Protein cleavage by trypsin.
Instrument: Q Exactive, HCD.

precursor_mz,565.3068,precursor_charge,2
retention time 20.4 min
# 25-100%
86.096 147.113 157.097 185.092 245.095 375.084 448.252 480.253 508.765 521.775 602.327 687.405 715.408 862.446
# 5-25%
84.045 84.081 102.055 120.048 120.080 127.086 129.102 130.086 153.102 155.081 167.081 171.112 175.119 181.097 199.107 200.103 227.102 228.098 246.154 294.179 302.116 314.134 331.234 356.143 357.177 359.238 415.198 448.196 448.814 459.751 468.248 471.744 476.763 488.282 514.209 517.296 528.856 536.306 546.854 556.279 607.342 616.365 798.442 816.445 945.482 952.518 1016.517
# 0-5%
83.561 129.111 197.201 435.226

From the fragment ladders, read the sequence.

The neutral mass is 1128.599 Da for the 2+ precursor at m/z 565.3068.

y ions in order from the C-terminus, measured from water plus a proton (19.018):
y1 175.119: +156.101 = R
y2 246.154: +71.035 = A
y3 359.238: +113.084 = L/I
y4 488.282: +129.044 = E
y5 602.327: +114.045 = N
y6 715.408: +113.081 = L/I
y7 862.446: +147.038 = M(+15.99)
y9 1016.517: +154.071 = a gap that may be G + P (this step gives no order)
End of the y ladder to MH+: 113.09 = L/I

b series from the N-terminal end, starting value H+ (1.007):
b2 171.112: +170.105 = a gap that may be A + V, or G + L/I (this step gives no order)
b4 415.198: +244.086 = a gap that may be D + E, or M(+15.99) + P (this step gives no order)

The complement of y 1016.517 lies 57.02 from b 171.112: G
The complement of y 862.446 lies 97.06 from b 171.112: P

Peptide: IGPM(ox)LNELAR | calculated mass: 1128.596 Da. Caveat: nothing in these steps tells L from I.

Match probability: 0.99
Identified fragments: {"E-H2O immonium": 84.05, "L/I immonium": 86.10, "E immonium": 102.06, "b2-H2O": 153.10, "b2": 171.11, "y1": 175.12, "y2": 246.15, "int. GPM(ox)": 302.12, "int. LNE": 357.18, "y3": 359.24, "b4": 415.20, "y8-CH4SO^2": 448.25, "y8-NH3^2": 471.74, "y9-CH4SO^2": 476.76, "y8^2": 480.25, "y4": 488.28, "y9^2": 508.77, "y5": 602.33, "y6": 715.41, "y7-CH4SO": 798.44, "y7": 862.45, "y9-CH4SO": 952.52, "y9": 1016.52}